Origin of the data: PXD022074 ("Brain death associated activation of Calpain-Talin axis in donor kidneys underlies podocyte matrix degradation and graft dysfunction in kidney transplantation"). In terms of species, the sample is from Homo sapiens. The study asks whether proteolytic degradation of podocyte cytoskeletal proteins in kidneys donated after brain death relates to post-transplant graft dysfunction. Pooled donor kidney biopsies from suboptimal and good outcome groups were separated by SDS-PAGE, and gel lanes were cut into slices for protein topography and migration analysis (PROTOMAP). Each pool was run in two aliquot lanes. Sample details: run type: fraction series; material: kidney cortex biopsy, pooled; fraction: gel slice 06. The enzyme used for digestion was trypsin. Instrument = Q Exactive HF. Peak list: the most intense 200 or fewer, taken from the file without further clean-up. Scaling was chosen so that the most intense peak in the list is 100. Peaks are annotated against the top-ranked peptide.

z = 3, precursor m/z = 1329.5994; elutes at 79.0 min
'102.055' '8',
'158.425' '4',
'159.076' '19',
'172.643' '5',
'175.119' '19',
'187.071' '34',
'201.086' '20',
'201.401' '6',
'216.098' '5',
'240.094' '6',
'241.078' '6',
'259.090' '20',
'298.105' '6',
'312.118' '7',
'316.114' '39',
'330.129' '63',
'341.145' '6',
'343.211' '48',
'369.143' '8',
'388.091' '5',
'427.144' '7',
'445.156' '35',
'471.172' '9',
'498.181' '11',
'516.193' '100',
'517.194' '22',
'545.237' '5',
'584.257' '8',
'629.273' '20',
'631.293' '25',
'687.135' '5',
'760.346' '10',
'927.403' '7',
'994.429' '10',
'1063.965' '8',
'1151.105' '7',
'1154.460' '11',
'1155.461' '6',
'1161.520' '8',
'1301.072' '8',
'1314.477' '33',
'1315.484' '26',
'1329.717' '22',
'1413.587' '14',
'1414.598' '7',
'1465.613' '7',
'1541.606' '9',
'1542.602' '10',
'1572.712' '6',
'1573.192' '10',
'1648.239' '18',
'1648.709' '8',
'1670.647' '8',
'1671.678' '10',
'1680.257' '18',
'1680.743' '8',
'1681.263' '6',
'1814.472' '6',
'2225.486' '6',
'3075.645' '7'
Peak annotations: 102.055 Imm-E, 159.076 a2, 175.119 y1, 187.071 b2, 201.086 int(AE), 216.098 int(SQ), 259.090 int(EE), 298.105 b3-H2O, 312.118 int(AEE-H2O), 316.114 b3, 330.129 int(AEE), 343.211 y3, 427.144 b4-H2O, 445.156 b4, 498.181 b5-H2O, 516.193 b5, 517.194 b5 iso1, 629.273 b6, 631.293 y5, 760.346 y6, 927.403 b9-H2O, 994.429 y8, 1154.460 y9, 1155.461 y9 iso1, 1314.477 y10, 1315.484 y10 iso1, 1413.587 y11, 1414.598 y11 iso1, 1541.606 y12, 1542.602 y12 iso1, 1670.647 y13
Plausible peptides:
1) DAEEAISQTIDTIVDM[Oxidation]IKNNVEQVC[Carbamidomethyl]C[Carbamidomethyl]SFEC[Carbamidomethyl]QPAR (90%)
Modified residues: oxidation on M16, carbamidomethylation on C25, carbamidomethylation on C26 and carbamidomethylation on C30 | Bond coverage: 15 of 33 | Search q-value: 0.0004 | Source protein: Collagen alpha-1(VI) chain (COL6A1, P12109) | Species: Homo sapiens | Observed mass: 3985.776 Da | Order not shown by the fragments: D1-A2, S7-V21, S27-F28, C30-Q31, P32-A33